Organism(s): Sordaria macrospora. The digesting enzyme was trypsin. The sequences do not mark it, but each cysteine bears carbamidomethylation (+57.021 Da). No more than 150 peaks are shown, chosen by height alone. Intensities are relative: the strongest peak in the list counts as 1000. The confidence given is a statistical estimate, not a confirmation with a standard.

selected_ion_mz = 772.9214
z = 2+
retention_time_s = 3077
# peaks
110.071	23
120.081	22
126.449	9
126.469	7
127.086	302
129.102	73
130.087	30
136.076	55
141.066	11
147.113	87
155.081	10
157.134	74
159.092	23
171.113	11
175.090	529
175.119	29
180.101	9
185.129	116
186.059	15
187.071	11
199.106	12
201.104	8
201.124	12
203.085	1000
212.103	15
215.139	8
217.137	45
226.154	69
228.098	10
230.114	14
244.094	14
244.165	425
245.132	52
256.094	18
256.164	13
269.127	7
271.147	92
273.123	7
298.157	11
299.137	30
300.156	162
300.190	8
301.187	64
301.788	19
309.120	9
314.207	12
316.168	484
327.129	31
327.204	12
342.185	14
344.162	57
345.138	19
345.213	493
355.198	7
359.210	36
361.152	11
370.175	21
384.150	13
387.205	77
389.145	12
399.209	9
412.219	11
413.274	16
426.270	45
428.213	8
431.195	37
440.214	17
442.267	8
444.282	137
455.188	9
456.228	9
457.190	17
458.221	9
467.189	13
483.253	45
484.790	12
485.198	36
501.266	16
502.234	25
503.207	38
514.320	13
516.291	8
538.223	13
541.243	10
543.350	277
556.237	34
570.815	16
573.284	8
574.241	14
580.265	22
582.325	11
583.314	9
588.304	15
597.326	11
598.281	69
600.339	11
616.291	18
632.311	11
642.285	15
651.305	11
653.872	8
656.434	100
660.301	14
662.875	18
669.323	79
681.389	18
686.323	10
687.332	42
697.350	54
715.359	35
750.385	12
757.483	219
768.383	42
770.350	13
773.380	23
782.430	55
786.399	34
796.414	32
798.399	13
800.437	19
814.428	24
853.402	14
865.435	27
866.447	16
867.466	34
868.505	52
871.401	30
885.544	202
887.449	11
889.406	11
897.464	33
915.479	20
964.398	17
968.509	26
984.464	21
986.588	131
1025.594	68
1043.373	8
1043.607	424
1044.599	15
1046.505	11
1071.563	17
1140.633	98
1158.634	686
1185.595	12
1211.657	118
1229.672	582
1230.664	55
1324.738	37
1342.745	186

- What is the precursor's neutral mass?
  Mass (neutral) 1543.828 Da, computed as (m/z − 1.00728) × 2.

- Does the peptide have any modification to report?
  No modification to report.

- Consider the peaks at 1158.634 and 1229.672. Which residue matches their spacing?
  Here the gap is 71.038, a match for alanine (A) with its residue mass of 71.037.

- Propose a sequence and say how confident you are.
  #1 AMLADGTQTIVVTPK (99%)

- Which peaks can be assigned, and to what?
  129.102 y1-H2O; 130.087 y1-NH3; 147.113 y1; 157.134 int(LA-CO); 171.113 int(TP-CO); 175.090 a2; 185.129 int(LA); 187.071 int(AD); 199.106 int(TP); 201.124 int(VT); 203.085 b2; 212.103 int(TQ-H2O); 215.139 int(TI); 217.137 int(ML-CO); 226.154 y2-H2O; 230.114 int(TQ); 244.094 int(ADG); 244.165 y2; 245.132 int(ML); 298.157 b3-H2O; 300.156 int(LAD); 300.190 int(VVT); 314.207 int(TIV); 316.168 b3; 327.204 y3-H2O; 345.138 int(ADGT); 345.213 y3; 359.210 a4; 387.205 b4; 413.274 int(TIVV); 426.270 y4-H2O; 431.195 int(MLAD); 442.267 int(QTIV); 444.282 y4; 484.790 y9-H2O^2; 502.234 b5; 541.243 b6-H2O; 543.350 y5; 570.815 y11-H2O^2; 632.311 a7; 642.285 b7-H2O; 656.434 y6; 660.301 b7; 662.875 y13-H2O^2; 757.483 y7; 770.350 b8-H2O; 871.401 b9-H2O; 885.544 y8; 889.406 b9; 986.588 y9; 1025.594 y10-H2O; 1043.607 y10; 1140.633 y11-H2O; 1158.634 y11; 1211.657 y12-H2O; 1229.672 y12; 1324.738 y13-H2O; 1342.745 y13

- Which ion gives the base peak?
  Peak at m/z 203.085, assigned b2: the first 2 residues (AM), charge 1+.